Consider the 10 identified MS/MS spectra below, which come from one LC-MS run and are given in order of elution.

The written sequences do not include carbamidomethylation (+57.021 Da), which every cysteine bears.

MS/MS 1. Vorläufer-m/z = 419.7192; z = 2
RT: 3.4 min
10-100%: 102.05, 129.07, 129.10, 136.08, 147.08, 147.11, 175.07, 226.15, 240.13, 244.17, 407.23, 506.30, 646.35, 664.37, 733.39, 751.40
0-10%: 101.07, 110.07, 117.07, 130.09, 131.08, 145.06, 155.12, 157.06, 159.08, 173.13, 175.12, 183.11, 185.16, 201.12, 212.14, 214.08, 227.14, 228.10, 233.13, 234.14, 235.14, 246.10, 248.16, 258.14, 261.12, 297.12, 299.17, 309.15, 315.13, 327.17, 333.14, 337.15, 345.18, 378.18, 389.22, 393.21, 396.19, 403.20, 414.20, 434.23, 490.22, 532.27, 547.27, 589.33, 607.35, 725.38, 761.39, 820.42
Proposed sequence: SSGTVYPK
Estimated confidence: confident
Calculated monoisotopic mass: 837.4232 Da; Precursor mass error: +0.7 ppm; Order not shown by the fragments: none
Peaks accounted for: 244.17 y2, 147.08 a2, 407.23 y3, 664.37 y6, 240.13 internal-GTV-H2O, 175.07 b2, 147.11 y1, 646.35 y6-H2O, 226.15 y2-H2O, 129.10 y1-H2O, 733.39 y7-H2O, 751.40 y7, 136.08 imm(Y), 506.30 y4, 157.06 b2-H2O, 607.35 y5, 214.08 b3-H2O, 130.09 y1-NH3, 258.14 internal-GTV, 315.13 b4-H2O, 201.12 internal-TV, 345.18 internal-SGTV, 173.13 internal-TV-CO, 145.06 internal-SG, 261.12 internal-YP, 233.13 internal-YP-CO, 159.08 internal-GT, 183.11 internal-TV-H2O, 414.20 b5-H2O, 389.22 y3-H2O, 131.08 internal-GT-CO, 227.14 y2-NH3, 117.07 internal-SG-CO, 589.33 y5-H2O, 333.14 b4

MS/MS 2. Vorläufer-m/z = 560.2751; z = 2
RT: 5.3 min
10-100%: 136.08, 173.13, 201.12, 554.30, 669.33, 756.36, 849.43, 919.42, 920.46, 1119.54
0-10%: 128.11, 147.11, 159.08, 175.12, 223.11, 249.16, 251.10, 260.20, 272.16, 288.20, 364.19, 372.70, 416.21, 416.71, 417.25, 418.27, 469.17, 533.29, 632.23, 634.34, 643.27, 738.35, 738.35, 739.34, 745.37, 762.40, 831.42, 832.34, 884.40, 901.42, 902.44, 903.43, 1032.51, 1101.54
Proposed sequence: SLYSDHELR
Estimated confidence: confident
Calculated monoisotopic mass: 1118.5356 Da; Precursor mass error: +0.0 ppm; Order not shown by the fragments: none
Peaks accounted for: 173.13 a2, 919.42 y7, 756.36 y6, 201.12 b2, 554.30 y4, 136.08 imm(Y), 1119.54 p, 669.33 y5, 288.20 y2, 901.42 y7-H2O, 1032.51 y8, 175.12 y1, 417.25 y3, 364.19 b3, 738.35 y6-H2O, 223.11 internal-YS-CO, 739.34 y6-NH3, 832.34 b7, 251.10 internal-YS, 469.17 internal-SDHE

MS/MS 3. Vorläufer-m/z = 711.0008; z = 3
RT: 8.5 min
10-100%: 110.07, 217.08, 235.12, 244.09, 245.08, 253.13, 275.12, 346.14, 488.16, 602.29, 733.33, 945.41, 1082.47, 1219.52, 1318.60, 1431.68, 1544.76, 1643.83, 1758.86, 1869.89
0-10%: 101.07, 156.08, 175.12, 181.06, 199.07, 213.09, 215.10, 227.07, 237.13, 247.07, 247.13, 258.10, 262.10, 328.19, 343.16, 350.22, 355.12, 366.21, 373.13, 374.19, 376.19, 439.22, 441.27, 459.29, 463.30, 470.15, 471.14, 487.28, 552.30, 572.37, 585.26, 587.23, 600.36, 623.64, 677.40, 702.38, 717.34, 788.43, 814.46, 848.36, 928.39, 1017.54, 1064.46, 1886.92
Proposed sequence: DEQDVLLVHHPDMPENSR
Estimated confidence: confident
Calculated monoisotopic mass: 2129.9800 Da; Precursor mass error: +0.3 ppm; Order not shown by the fragments: D1-E2, P14-E15, N16-S17
Peaks accounted for: 945.41 y8, 1082.47 y9, 733.33 y6, 1219.52 y10, 1544.76 y13, 1758.86 y15, 217.08 a2, 1869.89 y16-NH3, 1431.68 y12, 1643.83 y14, 245.08 b2, 1318.60 y11, 488.16 b4, 235.12 internal-HP, 110.07 imm(H), 602.29 y5, 244.09 internal-QD, 275.12 internal-HH, 1886.92 y16, 1064.46 y9-H2O, 848.36 y7, 101.07 imm(Q), 328.19 internal-DVL, 350.22 internal-LVH, 373.13 b3, 247.07 internal-DM, 374.19 internal-VHH, 441.27 internal-DVLL, 463.30 internal-LLVH, 587.23 b5, 376.19 y3, 355.12 b3-H2O, 487.28 internal-LVHH, 343.16 internal-QDV, 247.13 internal-HH-CO, 227.07 b2-H2O, 237.13 internal-VH, 471.14 b4-NH3, 215.10 internal-DV, 213.09 internal-PD, 928.39 y8-NH3, 175.12 y1, 585.26 y5-NH3, 470.15 b4-H2O

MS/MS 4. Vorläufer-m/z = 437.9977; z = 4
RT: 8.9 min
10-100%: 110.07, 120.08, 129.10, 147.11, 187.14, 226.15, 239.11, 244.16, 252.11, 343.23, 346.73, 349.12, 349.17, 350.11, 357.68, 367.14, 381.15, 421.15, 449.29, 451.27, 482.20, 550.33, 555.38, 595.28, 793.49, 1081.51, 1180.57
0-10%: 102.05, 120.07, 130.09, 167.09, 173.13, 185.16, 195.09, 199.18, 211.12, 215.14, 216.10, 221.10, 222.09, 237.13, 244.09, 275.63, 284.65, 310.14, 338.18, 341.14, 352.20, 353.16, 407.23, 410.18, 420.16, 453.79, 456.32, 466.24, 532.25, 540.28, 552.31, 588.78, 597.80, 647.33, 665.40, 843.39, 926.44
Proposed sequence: LTHNEFTITHVIVPK
Estimated confidence: confident
Calculated monoisotopic mass: 1747.9621 Da; Precursor mass error: -0.2 ppm; Order not shown by the fragments: L1-T2, F6-T7
Peaks accounted for: 110.07 imm(H), 244.16 y2, 120.08 imm(F), 793.49 y7, 239.11 internal-TH, 187.14 a2, 252.11 internal-HN, 129.10 y1-H2O, 147.11 y1, 451.27 internal-ITHV, 226.15 y2-H2O, 595.28 b5, 449.29 internal-HVIV, 346.73 y6²⁺, 555.38 y5, 482.20 internal-THNE, 343.23 y3, 381.15 internal-HNE, 338.18 internal-THV, 244.09 internal-NE, 352.20 b3, 211.12 internal-TH-CO, 353.16 internal-THN, 647.33 b11²⁺, 453.79 y8²⁺, 215.14 b2, 130.09 y1-NH3, 597.80 b10²⁺, 466.24 b4, 102.05 imm(E), 237.13 internal-HV, 843.39 b7, 216.10 internal-NE-CO, 221.10 internal-TH-H2O, 456.32 y4

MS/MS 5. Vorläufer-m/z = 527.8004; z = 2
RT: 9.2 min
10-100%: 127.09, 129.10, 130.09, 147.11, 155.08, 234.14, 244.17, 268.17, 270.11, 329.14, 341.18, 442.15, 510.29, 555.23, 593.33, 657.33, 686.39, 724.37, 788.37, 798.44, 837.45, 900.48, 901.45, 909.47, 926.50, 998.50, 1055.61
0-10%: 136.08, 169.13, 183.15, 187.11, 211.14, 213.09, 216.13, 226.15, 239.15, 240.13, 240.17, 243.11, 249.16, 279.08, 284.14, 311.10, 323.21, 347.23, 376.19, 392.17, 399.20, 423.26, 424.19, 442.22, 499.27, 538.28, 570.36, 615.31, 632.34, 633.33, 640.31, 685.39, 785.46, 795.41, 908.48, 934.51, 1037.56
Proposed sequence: KQFLDYLK
Estimated confidence: fairly confident
Calculated monoisotopic mass: 1053.5859 Da; Precursor mass error: +0.3 ppm; Order not shown by the fragments: F3-L4
Peaks accounted for: 129.10 y1-H2O, 798.44 y6, 147.11 y1, 926.50 y7, 909.47 y7-NH3, 130.09 y1-NH3, 423.26 y3, 136.08 imm(Y), 795.41 b6, 632.34 b5, 538.28 y4, 240.13 b2-NH3, 615.31 b5-NH3, 239.15 b2-H2O, 908.48 b7

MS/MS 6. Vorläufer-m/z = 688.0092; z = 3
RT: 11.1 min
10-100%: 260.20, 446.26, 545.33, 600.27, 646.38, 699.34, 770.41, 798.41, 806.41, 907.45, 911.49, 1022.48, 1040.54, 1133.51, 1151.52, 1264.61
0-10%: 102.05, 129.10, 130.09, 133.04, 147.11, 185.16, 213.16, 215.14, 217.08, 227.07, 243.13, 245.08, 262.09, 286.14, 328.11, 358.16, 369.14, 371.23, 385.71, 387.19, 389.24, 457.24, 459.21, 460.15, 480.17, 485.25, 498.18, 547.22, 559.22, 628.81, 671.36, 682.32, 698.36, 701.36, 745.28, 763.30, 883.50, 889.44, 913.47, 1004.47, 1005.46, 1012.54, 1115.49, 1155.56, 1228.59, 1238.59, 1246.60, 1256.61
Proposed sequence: DRNVDVVLEDTCTVGEIK
Estimated confidence: confident
Calculated monoisotopic mass: 2061.0048 Da; Precursor mass error: +0.5 ppm; Order not shown by the fragments: D1-V4
Peaks accounted for: 798.41 b7, 699.34 b6, 600.27 b5, 1022.48 y9, 1151.52 y10, 911.49 b8, 446.26 y4, 806.41 y7, 907.45 y8, 770.41 a7, 646.38 y6, 260.20 y2, 1264.61 y11, 1040.54 b9, 545.33 y5, 1133.51 y10-H2O, 147.11 y1, 1155.56 b10, 883.50 a8, 243.13 internal-LE, 1004.47 y9-H2O, 215.14 internal-LE-CO, 358.16 internal-LED, 485.25 b4, 129.10 y1-H2O, 130.09 y1-NH3, 371.23 y3-H2O, 102.05 imm(E), 217.08 internal-DT, 1246.60 y11-H2O, 185.16 internal-VL-CO, 133.04 imm(C(cam)), 389.24 y3, 1005.46 y9-NH3, 628.81 b11²⁺, 213.16 internal-VL, 262.09 internal-TC, 245.08 internal-ED, 286.14 internal-VGE, 1256.61 b11, 1238.59 b11-H2O, 227.07 internal-ED-H2O, 889.44 y8-H2O, 1012.54 a9, 682.32 b6-NH3, 459.21 internal-LEDT, 387.19 internal-TVGE

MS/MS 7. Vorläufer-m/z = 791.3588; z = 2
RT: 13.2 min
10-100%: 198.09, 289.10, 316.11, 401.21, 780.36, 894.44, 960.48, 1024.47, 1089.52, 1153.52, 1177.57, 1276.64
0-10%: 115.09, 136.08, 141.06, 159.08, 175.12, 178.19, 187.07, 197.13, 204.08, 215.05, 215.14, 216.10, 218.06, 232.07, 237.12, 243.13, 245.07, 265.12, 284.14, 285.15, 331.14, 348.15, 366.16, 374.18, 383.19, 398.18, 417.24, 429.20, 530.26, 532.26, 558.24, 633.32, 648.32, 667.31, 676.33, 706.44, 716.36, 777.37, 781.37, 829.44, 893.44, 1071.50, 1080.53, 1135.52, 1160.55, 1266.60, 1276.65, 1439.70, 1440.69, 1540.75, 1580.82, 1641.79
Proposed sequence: ADEIEMIM(ox)TDLER
Estimated confidence: confident
Calculated monoisotopic mass: 1580.7062 Da; Precursor mass error: -2.0 ppm; Order not shown by the fragments: A1-D2, T9-D10, L11-E12
Peaks accounted for: 316.11 b3, 1153.52 y9, 1024.47 y8, 960.48 y8-CH4SO, 1089.52 y9-CH4SO, 780.36 y6, 187.07 b2, 829.44 y7-CH4SO, 716.36 y6-CH4SO, 893.44 y7, 175.12 y1, 633.32 y5, 417.24 y3, 1266.60 y10, 429.20 b4, 159.08 a2, 1135.52 y9-H2O, 558.24 b5

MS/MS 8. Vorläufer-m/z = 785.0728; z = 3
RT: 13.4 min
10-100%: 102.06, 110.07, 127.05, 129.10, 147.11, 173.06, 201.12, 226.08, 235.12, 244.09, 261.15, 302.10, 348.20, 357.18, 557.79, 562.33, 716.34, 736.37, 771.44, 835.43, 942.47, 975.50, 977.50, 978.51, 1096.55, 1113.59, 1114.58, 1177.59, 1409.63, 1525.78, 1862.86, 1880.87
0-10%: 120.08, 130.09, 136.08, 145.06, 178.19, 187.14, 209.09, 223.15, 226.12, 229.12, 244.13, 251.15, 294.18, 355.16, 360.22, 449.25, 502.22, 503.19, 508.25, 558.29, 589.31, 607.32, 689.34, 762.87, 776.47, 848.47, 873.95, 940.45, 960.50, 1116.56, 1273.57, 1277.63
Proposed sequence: GDEVTITLPHIPGSTPPM(ox)TVFK
Estimated confidence: fairly confident
Calculated monoisotopic mass: 2352.2035 Da; Precursor mass error: -3.0 ppm; Order not shown by the fragments: G1-D2, V4-T7, L8-I11, P12-T15, P16-V20
Peaks accounted for: 1177.59 y11, 110.07 imm(H), 302.10 b3, 173.06 b2, 1113.59 y11-CH4SO, 835.43 y7, 348.20 internal-LPH, 771.44 y7-CH4SO, 129.10 y1-H2O, 102.06 imm(E), 147.11 y1, 716.34 b7, 449.25 internal-TLPH, 130.09 y1-NH3, 145.06 a2, 294.18 y2, 120.08 imm(F), 589.31 internal-PHIPGS

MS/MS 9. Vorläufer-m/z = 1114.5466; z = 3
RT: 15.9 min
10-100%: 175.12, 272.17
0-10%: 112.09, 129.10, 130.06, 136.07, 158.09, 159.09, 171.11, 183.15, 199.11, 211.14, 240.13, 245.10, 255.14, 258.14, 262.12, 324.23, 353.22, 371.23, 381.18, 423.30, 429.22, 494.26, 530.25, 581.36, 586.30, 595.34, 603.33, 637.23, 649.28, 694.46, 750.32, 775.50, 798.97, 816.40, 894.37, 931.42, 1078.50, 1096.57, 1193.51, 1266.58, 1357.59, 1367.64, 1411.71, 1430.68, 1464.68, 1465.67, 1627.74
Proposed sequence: EKIPIIVGDYGPM(ox)WVYPTSTFDCVVADPR
Estimated confidence: fairly confident
Calculated monoisotopic mass: 3340.6148 Da; Precursor mass error: +0.9 ppm; Order not shown by the fragments: E1-K2, P4-I5, V7-V15, S19-T20, C23-D27
Peaks accounted for: 272.17 y2, 175.12 y1, 1464.68 y13, 324.23 internal-IPI, 371.23 b3, 159.09 imm(W), 211.14 internal-IP, 1627.74 y14, 240.13 b2-H2O, 423.30 internal-PIIV, 183.15 internal-IP-CO, 816.40 y7, 1078.50 y9, 353.22 b3-H2O, 136.07 imm(Y), 595.34 internal-PIIVGD, 255.14 y2-NH3, 1266.58 y11, 931.42 y8, 258.14 b2, 1411.71 b13-H2O, 1367.64 y12, 694.46 b6, 199.11 internal-PT, 775.50 b7-H2O, 245.10 internal-PM(ox), 158.09 y1-NH3, 581.36 b5, 530.25 internal-PM(ox)WV, 112.09 imm(R-NH3), 171.11 internal-VA

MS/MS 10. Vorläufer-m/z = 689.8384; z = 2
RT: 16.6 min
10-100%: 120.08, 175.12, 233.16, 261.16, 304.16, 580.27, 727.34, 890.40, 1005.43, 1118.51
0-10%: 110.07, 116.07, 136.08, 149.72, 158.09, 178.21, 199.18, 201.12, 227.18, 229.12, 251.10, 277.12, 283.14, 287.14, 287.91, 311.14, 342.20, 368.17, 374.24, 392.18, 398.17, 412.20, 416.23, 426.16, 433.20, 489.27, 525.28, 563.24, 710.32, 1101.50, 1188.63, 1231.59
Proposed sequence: FILDYFFEER
Estimated confidence: confident
Calculated monoisotopic mass: 1377.6605 Da; Precursor mass error: +1.3 ppm; Order not shown by the fragments: none
Peaks accounted for: 1118.51 y8, 233.16 a2, 890.40 y6, 1005.43 y7, 120.08 imm(F), 261.16 b2, 727.34 y5, 304.16 y2, 580.27 y4, 175.12 y1, 136.08 imm(Y), 1231.59 y9, 392.18 internal-LDY, 229.12 internal-LD, 433.20 y3, 426.16 internal-DYF, 563.24 y4-NH3, 311.14 internal-YF, 489.27 b4, 158.09 y1-NH3, 277.12 internal-FE, 199.18 internal-IL-CO, 201.12 internal-LD-CO, 710.32 y5-NH3, 227.18 internal-IL, 342.20 internal-ILD, 287.14 y2-NH3

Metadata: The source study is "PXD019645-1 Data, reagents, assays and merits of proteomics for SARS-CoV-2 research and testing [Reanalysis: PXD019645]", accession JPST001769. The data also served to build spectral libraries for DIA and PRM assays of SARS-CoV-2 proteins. Proteins were cut into peptides with trypsin. Analysis was carried out on Orbitrap Fusion Lumos.